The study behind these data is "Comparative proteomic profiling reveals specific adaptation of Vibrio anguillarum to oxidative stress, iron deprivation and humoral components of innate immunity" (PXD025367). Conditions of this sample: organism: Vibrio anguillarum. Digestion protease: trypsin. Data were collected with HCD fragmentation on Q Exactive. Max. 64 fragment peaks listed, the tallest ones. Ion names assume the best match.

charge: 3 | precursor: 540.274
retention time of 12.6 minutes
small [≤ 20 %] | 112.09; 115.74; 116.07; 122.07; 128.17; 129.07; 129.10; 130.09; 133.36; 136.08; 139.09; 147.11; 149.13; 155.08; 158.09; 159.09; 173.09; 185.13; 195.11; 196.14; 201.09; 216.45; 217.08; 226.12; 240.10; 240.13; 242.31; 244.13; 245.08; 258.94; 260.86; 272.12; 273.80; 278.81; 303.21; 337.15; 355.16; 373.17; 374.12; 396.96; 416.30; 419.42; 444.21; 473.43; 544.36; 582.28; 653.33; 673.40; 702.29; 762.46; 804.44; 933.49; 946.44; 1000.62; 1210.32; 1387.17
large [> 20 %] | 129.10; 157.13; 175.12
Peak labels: {"175.12": "y1 +R", "303.21": "y2 +K", "416.30": "y3 +I", "544.36": "y4 +Q", "673.40": "y5 +E", "804.44": "y6 +M", "933.49": "y7 +E", "653.33": "y10(2+) +KDE", "185.13": "b2 +LA", "158.09": "y1-NH3", "157.13": "a2", "173.09": "internal AE-CO", "201.09": "internal AE", "217.08": "internal DE-CO", "244.13": "internal KD", "245.08": "internal DE", "355.16": "internal EKD-H2O", "373.17": "internal EKD", "374.12": "internal DEE", "444.21": "internal AEKD", "112.09": "immonium R-NH3"}
Proposed peptides: {"LAEKDEEMEQIKR": "50%", "IAEKDEEMEQIKR": "50%"}
I/L variants: identical fragment masses.
Measured neutral mass: 1617.800 Da